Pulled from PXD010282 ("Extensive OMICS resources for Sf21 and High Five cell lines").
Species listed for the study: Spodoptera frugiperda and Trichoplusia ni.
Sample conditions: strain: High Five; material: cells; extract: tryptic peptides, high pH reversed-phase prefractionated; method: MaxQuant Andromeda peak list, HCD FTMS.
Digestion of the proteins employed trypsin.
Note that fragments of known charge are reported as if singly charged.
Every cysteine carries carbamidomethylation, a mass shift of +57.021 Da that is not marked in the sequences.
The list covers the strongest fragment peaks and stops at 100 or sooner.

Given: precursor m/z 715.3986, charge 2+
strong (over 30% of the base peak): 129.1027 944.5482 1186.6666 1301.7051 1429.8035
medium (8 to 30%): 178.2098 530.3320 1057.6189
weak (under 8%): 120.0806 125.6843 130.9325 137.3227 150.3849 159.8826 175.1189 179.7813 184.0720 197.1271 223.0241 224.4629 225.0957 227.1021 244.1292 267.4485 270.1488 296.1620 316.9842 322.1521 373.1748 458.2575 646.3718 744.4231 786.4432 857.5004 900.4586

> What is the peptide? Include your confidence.
KN[Deamidated]EISLVDLIER
Posterior probability: 99%
Runners-up: none

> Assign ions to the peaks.
  175.1189 y1 +R
  530.3320 y4 +LIE
  744.4231 y6 +VD
  857.5004 y7 +L
  944.5482 y8 +S
  1057.6189 y9 +I
  1186.6666 y10 +E
  1301.7051 y11 +N[Deamidated]
  244.1292 b2 +KN[Deamidated]
  373.1748 b3 +E
  900.4586 b8
  227.1021 b2-NH3